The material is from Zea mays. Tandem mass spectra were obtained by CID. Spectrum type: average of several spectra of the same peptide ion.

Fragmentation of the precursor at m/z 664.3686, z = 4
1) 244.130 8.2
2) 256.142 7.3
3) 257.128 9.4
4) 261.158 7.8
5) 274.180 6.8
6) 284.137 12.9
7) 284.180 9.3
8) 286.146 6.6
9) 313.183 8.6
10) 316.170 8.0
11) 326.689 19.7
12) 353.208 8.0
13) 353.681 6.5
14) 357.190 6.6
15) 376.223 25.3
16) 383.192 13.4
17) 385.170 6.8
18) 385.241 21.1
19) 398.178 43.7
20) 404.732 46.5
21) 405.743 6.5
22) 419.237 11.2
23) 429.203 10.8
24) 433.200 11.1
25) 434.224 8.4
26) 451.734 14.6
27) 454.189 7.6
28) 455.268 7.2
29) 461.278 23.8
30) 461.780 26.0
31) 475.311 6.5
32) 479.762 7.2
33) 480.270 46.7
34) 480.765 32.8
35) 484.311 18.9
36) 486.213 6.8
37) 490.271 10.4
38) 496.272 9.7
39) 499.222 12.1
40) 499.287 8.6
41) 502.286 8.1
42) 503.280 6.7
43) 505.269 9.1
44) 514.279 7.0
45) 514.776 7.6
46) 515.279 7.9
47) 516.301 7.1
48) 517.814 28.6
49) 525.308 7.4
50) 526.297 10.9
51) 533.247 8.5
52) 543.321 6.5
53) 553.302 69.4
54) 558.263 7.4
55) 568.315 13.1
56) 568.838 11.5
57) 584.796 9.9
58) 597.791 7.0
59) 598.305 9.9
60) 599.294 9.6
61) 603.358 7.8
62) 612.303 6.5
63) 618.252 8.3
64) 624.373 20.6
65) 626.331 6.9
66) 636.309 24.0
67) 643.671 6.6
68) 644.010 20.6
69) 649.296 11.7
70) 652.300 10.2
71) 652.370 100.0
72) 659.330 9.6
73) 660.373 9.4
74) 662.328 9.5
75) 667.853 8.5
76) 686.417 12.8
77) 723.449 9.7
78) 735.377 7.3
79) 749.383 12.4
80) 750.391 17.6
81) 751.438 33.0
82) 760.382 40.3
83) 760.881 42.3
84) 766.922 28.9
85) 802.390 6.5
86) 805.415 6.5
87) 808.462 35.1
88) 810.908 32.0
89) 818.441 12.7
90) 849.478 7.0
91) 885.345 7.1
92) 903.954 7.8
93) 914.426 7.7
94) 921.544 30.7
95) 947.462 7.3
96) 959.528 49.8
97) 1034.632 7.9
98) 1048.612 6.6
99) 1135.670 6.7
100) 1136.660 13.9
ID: REPIGVVGLITPWNYPLLMATWK, probability 99%
PTMs: none | Molecular formula: C127H196N30O30S | Calculated mass: 2653.4454 Da | Matched intensity: 64% | Backbone bonds with an ion: 15 of 22 | Order not shown by the fragments: R1-E2, P12-N14, P16-L17, A20-K23
Peaks accounted for: y4 (505.27), y5 (636.31), y6 (749.38), y8 (959.53), y8^2 (480.27), y12^2 (760.38), y13^2 (810.91), b2 (286.15), b3 (383.19), b4 (496.27), b5 (553.30), b6 (652.37), b6^2 (326.69), b7 (751.44), b7^2 (376.22), b8 (808.46), b8^2 (404.73), b9 (921.54), b9^2 (461.28), b10 (1034.63), b10^2 (517.81), b11 (1135.67), b14^2 (766.92), y4-18^2 (244.13), y13-17^2 (802.39), a5 (525.31), a6 (624.37), a7 (723.45), internal PW-28 (256.14), internal PW (284.14), internal GVVG (313.18), internal LMA (316.17), internal GLIT (385.24), internal PWN (398.18), internal PLLM (455.27), internal TPWN (499.22), internal PLLMA (526.30), b9^2 13C (461.78), y8^2 13C (480.77), y12^2 13C (760.88)